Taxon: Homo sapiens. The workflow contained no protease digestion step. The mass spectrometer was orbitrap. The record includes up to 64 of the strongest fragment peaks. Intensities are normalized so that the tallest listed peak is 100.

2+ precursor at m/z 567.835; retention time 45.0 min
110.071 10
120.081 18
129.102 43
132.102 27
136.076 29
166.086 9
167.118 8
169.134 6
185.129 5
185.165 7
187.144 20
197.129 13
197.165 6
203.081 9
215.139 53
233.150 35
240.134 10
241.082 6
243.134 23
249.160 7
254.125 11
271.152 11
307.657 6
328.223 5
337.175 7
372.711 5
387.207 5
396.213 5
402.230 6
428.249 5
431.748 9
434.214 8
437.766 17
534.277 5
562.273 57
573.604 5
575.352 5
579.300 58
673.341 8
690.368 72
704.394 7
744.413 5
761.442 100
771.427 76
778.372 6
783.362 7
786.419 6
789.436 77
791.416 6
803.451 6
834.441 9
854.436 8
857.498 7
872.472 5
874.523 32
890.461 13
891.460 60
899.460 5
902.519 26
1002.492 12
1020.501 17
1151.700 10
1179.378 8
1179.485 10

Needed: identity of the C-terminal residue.
Leucine or isoleucine, written L/I.

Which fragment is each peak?
132.102 = y1+ | 233.150 = y2+ | 271.152 = b2+ | 434.214 = b3+ | 562.273 = b4+ | 690.368 = b5+ | 789.436 = b6+ | 902.519 = b7+ | 215.139 = y2-H2O+ | 328.223 = y3-H2O+ | 254.125 = b2-NH3+ | 673.341 = b5-NH3+ | 337.175 = b5-NH3++ | 771.427 = b6-H2O+ | 534.277 = a4+ | 761.442 = a6+ | 874.523 = a7+ | 136.076 = immonium Y

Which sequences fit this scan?
NRYQKVLTL
Certainty: 0.99

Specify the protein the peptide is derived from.
Macrophage colony-stimulating factor 1 receptor (CSF1R, P07333), residues 255 to 263.

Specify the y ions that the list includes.
y1 and y2.